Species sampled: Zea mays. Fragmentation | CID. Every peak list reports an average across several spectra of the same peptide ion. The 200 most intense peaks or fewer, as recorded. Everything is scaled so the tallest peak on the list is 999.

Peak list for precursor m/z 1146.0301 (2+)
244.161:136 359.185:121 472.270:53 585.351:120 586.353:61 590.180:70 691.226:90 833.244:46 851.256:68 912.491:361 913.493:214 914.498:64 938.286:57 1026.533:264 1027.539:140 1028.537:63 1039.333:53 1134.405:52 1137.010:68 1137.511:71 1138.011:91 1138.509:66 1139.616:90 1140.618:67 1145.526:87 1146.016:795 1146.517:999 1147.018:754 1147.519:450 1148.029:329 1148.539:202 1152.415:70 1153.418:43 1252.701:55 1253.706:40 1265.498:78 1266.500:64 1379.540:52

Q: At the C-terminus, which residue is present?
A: Lysine, written K.

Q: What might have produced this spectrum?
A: GDQC(cam)ETC(cam)STLLNPTELIDPK [secure, 99%]

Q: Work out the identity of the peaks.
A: 244.161 (y2), 359.185 (y3), 472.270 (y4), 585.351 (y5), 586.353 (y5 13C), 590.180 (b5), 691.226 (b6), 833.244 (b7-H2O), 851.256 (b7), 912.491 (y8), 913.493 (y8 13C), 914.498 (y8 13C2), 938.286 (b8), 1026.533 (y9), 1027.539 (y9 13C), 1028.537 (y9 13C2), 1039.333 (b9), 1134.405 (b10-H2O), 1137.010 (parent-H2O^2), 1137.511 (parent-H2O^2 13C), 1138.011 (parent-H2O^2 13C2), 1138.509 (parent-H2O^2 13C3), 1139.616 (y10), 1140.618 (y10 13C), 1146.016 (parent^2), 1146.517 (parent^2 13C), 1147.018 (parent^2 13C2), 1147.519 (parent^2 13C3), 1152.415 (b10), 1153.418 (b10 13C), 1252.701 (y11), 1253.706 (y11 13C), 1265.498 (b11), 1266.500 (b11 13C), 1379.540 (b12)

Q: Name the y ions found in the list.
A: y2, y3, y4, y5, y8, y9, y10 and y11.

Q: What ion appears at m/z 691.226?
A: The ion b6 accounts for m/z 691.226: the first 6 residues (GDQCET), charge 1+.

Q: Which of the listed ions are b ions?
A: b5, b6, b7, b8, b9, b10, b11 and b12.